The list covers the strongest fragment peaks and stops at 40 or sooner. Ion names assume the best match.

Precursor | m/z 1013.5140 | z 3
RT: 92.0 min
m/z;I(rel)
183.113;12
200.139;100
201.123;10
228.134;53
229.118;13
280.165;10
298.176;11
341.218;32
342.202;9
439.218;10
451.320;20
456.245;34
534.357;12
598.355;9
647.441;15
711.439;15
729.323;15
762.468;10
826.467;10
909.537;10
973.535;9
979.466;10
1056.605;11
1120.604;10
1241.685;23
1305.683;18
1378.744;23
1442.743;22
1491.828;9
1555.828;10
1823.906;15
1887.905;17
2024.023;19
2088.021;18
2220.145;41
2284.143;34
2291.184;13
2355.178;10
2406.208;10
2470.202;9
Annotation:
y1 +K[TMTpro] 451.320
y2 +M[Oxidation] 598.355
y3 +L 711.439
y4 +D 826.467
y5 +F 973.535
y6 +F 1120.604
y8 +GQ 1305.683
y9 +H 1442.743
y10 +I 1555.828
y13 +C[Carbamidomethyl]GD 1887.905
y15 +TV 2088.021
y17 +PV 2284.143
y18 +A 2355.178
y19 +D 2470.202
b2 +NL 228.134
b3 +L 341.218
b4 +D 456.245
y2-CH4SO 534.357
y3-CH4SO 647.441
y4-CH4SO 762.468
y5-CH4SO 909.537
y6-CH4SO 1056.605
y8-CH4SO 1241.685
y9-CH4SO 1378.744
y10-CH4SO 1491.828
y13-CH4SO 1823.906
y15-CH4SO 2024.023
y17-CH4SO 2220.145
y18-CH4SO 2291.184
y19-CH4SO 2406.208
b4-NH3 439.218
a2 200.139
VT-H2O internal 183.113
VT internal 201.123
LD internal 229.118
PVT-H2O internal 280.165
PVT internal 298.176
LLD internal 342.202
Putative peptide: NLLDIDAPVTVC[Carbamidomethyl]GDIHGQFFDLM[Oxidation]K[TMTpro] [confident, 99%]
Monoisotopic mass: 3037.5214 Da
Backbone bonds with an ion: 17 of 23
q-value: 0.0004
Protein: Protein phosphatase 3 catalytic subunit alpha (Ppp3ca, P63329)
Species: Rattus norvegicus

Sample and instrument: Source species: Rattus norvegicus. Recorded for this sample: material: hippocampus; time: young adult (8 weeks old at start); tmt mix: ethanol gavage and water gavage rats; fraction: 22. The protease here was trypsin. Mass spectrometer used: Q Exactive HF.